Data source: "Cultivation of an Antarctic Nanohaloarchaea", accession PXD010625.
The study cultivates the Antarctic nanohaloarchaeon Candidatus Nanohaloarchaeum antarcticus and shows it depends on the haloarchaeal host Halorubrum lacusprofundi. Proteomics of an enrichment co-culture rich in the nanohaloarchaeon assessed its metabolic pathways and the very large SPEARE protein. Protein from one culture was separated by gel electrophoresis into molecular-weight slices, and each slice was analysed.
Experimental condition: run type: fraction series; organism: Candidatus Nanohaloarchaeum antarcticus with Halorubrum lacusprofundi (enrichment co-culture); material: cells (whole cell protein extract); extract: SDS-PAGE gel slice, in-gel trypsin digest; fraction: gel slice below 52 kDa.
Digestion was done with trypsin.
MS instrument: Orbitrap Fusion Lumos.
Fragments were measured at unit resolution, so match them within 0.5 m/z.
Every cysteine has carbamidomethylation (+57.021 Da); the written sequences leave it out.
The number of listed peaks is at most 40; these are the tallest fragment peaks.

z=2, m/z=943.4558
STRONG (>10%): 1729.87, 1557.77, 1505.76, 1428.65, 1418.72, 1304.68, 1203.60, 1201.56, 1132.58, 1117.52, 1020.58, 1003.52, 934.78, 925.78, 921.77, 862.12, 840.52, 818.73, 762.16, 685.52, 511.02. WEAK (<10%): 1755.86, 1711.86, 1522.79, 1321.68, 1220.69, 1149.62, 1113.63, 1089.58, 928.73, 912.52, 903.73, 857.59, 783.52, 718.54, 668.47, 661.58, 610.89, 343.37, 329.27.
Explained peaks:
329.27,y3
511.02,y9 2+
610.89,y11 2+
661.58,y12 2+
668.47,y6-NH3
685.52,y6
718.54,y13 2+
762.16,y14 2+
783.52,y7-NH3
818.73,y15 2+
840.52,y8-NH3
857.59,y8
862.12,y16 2+
934.78,precursor-H2O 2+
1003.52,y9-NH3
1020.58,y9
1132.58,y10-NH3
1149.62,y10
1201.56,b11
1203.60,y11-NH3
1220.69,y11
1304.68,y12-NH3
1321.68,y12
1418.72,y13-NH3
1505.76,y14-NH3
1522.79,y14
1557.77,b14
1711.86,b16
Potential peptides:
- YSISNTAEYGDVTRGPR (99%)
Modifications: none; Monoisotopic mass: 1884.8966 Da; Precursor error: +0.2 ppm; Precursor neutral mass: 1884.897 Da; Order not fixed by the main ion series: G10-D11, V12-R14, G15-P16